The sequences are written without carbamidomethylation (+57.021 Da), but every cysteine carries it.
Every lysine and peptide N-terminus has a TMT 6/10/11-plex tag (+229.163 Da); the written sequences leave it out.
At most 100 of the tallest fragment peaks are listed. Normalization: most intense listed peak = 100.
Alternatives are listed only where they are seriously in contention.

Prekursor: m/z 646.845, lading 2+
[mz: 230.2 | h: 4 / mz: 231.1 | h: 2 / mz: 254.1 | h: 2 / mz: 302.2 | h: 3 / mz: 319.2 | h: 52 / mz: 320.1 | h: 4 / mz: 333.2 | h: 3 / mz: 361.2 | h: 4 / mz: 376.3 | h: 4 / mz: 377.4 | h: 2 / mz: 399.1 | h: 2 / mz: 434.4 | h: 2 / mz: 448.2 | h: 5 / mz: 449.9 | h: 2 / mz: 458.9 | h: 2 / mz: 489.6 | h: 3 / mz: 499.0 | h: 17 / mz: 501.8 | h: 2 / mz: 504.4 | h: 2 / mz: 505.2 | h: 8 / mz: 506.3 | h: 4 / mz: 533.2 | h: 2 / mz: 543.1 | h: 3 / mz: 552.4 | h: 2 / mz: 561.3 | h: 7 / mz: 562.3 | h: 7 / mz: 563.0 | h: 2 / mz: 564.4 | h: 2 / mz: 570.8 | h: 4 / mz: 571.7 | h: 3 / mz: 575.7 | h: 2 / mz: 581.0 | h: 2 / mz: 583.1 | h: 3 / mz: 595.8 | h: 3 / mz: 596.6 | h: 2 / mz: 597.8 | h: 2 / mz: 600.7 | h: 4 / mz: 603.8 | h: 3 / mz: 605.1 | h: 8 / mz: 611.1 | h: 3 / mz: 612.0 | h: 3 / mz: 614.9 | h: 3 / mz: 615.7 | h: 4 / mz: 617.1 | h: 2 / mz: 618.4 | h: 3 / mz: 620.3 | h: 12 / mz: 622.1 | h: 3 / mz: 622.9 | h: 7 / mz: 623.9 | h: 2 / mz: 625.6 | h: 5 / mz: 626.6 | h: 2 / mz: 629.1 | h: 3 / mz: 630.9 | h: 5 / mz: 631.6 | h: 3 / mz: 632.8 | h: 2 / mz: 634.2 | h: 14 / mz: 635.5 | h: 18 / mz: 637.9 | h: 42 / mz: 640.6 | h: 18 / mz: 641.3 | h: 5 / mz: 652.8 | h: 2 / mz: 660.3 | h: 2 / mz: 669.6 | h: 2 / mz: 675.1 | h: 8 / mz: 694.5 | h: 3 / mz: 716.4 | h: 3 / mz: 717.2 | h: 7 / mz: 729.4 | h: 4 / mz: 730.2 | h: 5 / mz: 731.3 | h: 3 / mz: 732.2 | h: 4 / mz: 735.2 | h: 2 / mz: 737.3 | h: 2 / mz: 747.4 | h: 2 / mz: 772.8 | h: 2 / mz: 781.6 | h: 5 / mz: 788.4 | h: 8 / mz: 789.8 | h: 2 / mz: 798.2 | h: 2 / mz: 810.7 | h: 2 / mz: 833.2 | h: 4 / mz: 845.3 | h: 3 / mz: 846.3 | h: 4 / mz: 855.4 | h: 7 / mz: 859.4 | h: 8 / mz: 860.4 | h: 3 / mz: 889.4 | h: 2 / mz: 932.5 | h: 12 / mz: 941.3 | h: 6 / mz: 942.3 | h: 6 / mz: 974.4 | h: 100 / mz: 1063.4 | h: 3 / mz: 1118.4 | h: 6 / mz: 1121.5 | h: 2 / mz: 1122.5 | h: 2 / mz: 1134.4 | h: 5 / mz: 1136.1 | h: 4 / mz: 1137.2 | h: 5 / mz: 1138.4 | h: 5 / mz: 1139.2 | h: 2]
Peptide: MSLNIADGSR - high
PTMs: only the fixed ones | Molecular formula: C50[13C]4H94N15[15N]O18S | Calculated mass: 1291.6757 Da | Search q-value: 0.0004 | Taxon: Mus musculus | Stretches of unproven order: N4-I5, G8-S9
Ions assigned: 319.2 y3, 333.2 a1, 361.2 b1, 448.2 b2, 505.2 y5, 561.3 b3, 637.9 precursor-H2O++, 788.4 b5, 845.3 y8, 859.4 b6, 860.4 b6 iso1, 932.5 y9, 974.4 b7, 1118.4 b9

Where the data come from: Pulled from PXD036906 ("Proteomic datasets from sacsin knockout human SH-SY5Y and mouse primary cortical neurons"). Sample from Mus musculus. Proteins were subjected to digestion with trypsin. Fragmentation technique: CID. The fragment scans are low resolution (about ±0.5 m/z).